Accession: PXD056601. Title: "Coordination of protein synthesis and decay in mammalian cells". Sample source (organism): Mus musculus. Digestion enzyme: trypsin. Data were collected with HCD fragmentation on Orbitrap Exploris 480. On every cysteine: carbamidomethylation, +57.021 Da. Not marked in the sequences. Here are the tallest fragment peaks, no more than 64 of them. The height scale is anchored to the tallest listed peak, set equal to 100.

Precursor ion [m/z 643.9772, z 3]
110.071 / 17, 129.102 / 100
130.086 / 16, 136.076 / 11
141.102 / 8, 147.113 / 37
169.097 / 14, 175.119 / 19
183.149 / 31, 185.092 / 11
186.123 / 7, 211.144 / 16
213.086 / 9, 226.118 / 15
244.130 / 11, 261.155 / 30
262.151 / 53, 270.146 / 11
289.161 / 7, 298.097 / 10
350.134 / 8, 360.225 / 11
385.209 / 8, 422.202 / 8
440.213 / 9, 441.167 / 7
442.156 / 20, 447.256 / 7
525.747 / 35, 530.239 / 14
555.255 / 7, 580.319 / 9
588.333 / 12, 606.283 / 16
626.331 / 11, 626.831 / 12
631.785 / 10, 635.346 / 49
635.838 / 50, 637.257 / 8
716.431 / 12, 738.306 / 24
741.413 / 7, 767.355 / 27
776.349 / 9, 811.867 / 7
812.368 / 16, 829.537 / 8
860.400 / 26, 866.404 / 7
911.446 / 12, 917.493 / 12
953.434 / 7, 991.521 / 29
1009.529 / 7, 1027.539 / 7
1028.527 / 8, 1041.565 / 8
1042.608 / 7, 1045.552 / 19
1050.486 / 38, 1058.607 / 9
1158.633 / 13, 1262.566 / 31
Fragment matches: 175.12 (y1) | 262.15 (y2) | 637.26 (y5) | 738.31 (y6) | 866.40 (y7) | 953.43 (y8) | 1050.49 (y9) | 525.75 (y9++) | 1262.57 (y11) | 631.79 (y11++) | 776.35 (y14++) | 811.87 (y15++) | 860.40 (y16++) | 606.28 (y17+++) | 211.14 (b2) | 183.15 (a2) | 270.15 (internal PAT)
Sequence: LPPATSTPDPSKTEMDSR
Confidence in the match: 0.99
Modifications: none | Calculated mass: 1928.9150 Da | Matched intensity: 32% | Backbone bonds with an ion: 12 of 17 | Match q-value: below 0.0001 | Protein match: SH3 domain-containing kinase-binding protein 1 (Sh3kbp1, Q8R550) | Observed mass: 1928.910 Da